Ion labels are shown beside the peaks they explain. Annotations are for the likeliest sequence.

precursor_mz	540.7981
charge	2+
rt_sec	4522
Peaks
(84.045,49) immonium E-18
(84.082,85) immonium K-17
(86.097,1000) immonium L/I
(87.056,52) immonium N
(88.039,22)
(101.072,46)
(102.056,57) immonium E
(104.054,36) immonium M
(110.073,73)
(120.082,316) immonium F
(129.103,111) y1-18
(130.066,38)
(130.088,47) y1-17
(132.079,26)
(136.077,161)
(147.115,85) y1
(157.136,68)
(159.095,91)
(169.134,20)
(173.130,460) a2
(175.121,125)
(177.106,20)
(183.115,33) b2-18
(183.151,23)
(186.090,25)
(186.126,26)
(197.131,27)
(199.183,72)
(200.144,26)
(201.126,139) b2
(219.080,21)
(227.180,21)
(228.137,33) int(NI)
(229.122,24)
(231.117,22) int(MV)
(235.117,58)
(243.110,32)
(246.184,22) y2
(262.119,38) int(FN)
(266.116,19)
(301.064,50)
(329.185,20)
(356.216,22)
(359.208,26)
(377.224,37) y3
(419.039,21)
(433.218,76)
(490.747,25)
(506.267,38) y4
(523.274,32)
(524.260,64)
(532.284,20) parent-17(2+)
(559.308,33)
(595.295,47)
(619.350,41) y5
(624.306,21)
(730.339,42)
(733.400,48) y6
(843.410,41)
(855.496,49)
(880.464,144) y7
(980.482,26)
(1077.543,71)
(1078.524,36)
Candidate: SIFNIEMVK - 0.99
Calculated mass: 1079.5685 Da; Precursor error: +12.1 ppm; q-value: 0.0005; Species: Homo sapiens; Neutral mass: 1079.582 Da; Specificity: one end was not made by the enzyme

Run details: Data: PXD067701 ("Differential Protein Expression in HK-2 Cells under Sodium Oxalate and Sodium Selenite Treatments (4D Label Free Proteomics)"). organism=Homo sapiens. Sample conditions: strain: HK-2; material: cells. The peptides come from proteins digested with trypsin. Mass spectrometer Q Exactive, fragmentation HCD.